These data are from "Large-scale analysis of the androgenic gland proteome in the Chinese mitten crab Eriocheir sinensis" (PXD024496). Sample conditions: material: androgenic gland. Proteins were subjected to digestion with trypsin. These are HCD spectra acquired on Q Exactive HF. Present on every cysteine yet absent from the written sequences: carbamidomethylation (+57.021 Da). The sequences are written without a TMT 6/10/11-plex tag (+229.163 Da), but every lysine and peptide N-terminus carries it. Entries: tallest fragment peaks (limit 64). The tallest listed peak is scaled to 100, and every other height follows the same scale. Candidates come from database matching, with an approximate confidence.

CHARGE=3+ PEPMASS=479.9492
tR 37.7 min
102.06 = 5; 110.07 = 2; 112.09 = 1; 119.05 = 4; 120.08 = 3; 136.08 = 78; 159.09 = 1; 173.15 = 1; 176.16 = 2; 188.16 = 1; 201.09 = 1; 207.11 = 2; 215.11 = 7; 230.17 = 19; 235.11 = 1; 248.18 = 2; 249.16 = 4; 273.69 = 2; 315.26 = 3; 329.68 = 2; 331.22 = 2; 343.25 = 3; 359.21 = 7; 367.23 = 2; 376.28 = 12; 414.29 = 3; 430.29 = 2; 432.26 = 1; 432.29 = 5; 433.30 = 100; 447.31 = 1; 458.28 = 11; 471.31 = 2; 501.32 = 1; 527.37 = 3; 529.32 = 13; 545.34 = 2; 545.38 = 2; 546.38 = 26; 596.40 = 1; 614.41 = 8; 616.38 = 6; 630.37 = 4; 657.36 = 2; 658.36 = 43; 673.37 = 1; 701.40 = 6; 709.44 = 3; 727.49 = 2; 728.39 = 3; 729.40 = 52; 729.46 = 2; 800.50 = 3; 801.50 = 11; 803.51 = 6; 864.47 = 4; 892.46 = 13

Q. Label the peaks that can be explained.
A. 376.28 [y1 +K] | 433.30 [y2 +G] | 546.38 [y3 +L] | 273.69 [y3++] | 709.44 [y4 +Y] | 359.21 [b1 +E] | 458.28 [b2 +V] | 529.32 [b3 +A] | 658.36 [b4 +E] | 729.40 [b5 +A] | 892.46 [b6 +Y] | 331.22 [a1] | 430.29 [a2] | 501.32 [a3] | 630.37 [a4] | 701.40 [a5] | 864.47 [a6] | 201.09 [AE internal] | 207.11 [AY-CO internal] | 235.11 [AY internal] | 102.06 [imm. E] | 136.08 [imm. Y] | 230.17 [tag ion]

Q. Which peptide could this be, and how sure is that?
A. EVAEAYLGK (near certain)

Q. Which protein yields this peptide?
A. Heat shock protein 70 cognate 3 (HSC70-3, A0A158SHM1), residues 154 to 162 (other genes whose proteins hold it: 1).

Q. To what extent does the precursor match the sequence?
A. The calculated m/z comes out at 479.9500, for an error of -1.6 ppm.